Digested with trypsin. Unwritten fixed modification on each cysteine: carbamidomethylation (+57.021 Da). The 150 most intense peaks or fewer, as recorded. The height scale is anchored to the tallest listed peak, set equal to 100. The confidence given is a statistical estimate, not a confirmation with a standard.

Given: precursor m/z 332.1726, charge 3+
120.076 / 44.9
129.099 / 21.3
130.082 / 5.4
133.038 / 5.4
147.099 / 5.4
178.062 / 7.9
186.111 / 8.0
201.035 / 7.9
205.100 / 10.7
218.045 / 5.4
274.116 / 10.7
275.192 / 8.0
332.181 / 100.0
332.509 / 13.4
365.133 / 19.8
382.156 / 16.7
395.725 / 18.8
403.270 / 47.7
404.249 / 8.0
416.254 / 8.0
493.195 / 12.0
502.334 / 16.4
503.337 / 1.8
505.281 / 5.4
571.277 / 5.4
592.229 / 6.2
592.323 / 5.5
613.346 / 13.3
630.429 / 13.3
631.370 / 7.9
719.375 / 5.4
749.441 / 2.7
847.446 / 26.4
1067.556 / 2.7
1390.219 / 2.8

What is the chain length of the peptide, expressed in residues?
9 amino acid residues.

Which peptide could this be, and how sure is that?
FGCQVAGKK
Confidence: 98%
Other contenders: n/a

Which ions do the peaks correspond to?
205.100 b2
332.181 parent^3
365.133 b3
395.725 y7^2
403.270 y4
493.195 b4
502.334 y5
503.337 y5 iso1
847.446 y8